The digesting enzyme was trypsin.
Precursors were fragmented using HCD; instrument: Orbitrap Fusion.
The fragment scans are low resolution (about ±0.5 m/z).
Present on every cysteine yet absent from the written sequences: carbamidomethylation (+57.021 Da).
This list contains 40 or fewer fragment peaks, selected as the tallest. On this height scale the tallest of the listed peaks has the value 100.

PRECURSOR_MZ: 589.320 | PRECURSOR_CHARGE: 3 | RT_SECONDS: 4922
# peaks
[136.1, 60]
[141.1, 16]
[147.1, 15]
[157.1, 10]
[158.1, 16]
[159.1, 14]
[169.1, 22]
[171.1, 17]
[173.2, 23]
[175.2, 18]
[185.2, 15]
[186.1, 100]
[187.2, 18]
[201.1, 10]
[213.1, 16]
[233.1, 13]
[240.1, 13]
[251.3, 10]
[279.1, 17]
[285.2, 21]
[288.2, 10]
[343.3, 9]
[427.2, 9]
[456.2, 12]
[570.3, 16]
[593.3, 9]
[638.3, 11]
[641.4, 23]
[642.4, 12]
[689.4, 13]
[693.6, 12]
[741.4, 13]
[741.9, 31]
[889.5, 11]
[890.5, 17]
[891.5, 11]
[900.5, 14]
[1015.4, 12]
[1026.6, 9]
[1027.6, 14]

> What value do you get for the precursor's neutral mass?
Take the m/z, subtract 1.00728, multiply what remains by 3, and you get 1764.938 Da.

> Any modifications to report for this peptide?
No.

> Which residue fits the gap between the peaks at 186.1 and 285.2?
Taking the difference yields 99.1, in agreement with valine (V), residue mass 99.1.

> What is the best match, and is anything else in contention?
1. ANVPTGSLHSLTSALAAR (prob. 99%)

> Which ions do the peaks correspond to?
186.1	b_2
169.1	b_2-NH3
285.2	b_3
175.2	y_1
570.3	y_11 2+ or y_6-H2O
158.1	a_2 or y_1-NH3
689.4	y_7
741.4	y_15 2+
889.5	y_9
251.3	y_5 2+
157.1	y_1-H2O
1026.6	y_10
343.3	y_10 3+

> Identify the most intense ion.
The m/z 186.1 peak is b_2, meaning the first 2 residues (AN), charge 1+.

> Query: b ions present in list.
b2 and b3.

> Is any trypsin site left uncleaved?
Missed cleavages: none.